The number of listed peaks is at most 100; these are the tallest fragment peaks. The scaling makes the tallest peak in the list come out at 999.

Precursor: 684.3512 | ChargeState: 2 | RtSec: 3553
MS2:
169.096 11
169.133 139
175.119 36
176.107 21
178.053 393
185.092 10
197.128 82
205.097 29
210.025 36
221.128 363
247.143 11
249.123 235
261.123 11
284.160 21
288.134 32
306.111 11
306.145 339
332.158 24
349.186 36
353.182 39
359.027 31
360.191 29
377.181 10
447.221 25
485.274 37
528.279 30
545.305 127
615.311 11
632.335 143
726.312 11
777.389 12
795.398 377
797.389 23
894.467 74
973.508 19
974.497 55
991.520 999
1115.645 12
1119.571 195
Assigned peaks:
  169.096 internal AP
  169.133 internal PV-28
  175.119 y1
  185.092 internal SP
  197.128 internal PV
  205.097 internal FG
  221.128 a2
  249.123 b2
  284.160 internal SPV
  288.134 b3-18
  306.145 b3
  332.158 y3-17
  349.186 y3
  360.191 internal PVY
  377.181 b4
  447.221 internal PVYS
  528.279 y5-17
  545.305 y5
  615.311 y6-17
  632.335 y6
  777.389 y7-18
  795.398 y7
  894.467 y8
  973.508 y9-18
  974.497 y9-17
  991.520 y9
  1119.571 y11
Leading candidate: TFGAPVYSPVSSR - 0.99
Modified residues: none; Elemental formula: C62H94N16O19; Monoisotopic mass: 1366.6881 Da; Share of listed intensity explained: 85%; Backbone bonds with an ion: 9 of 12

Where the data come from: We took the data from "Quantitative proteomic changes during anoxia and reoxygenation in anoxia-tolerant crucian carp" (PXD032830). The study asks how the proteome of the anoxia-tolerant crucian carp responds to anoxia and reoxygenation. Brain, heart and liver from fish kept in normoxia, five days of anoxia, or five days of anoxia plus one day of reoxygenation (six fish per group) were analysed by label-free proteomics. Tissue lysis, acetone precipitation, reduction and alkylation, trypsin digestion, ZipTip C18 cleanup; nano-LC on a 50 cm PepMap C18 column with a Q Exactive, data-dependent top-10 HCD, label-free quantification. Sample conditions: organism: Carassius carassius. The digest was prepared with trypsin. Data acquired on Q Exactive.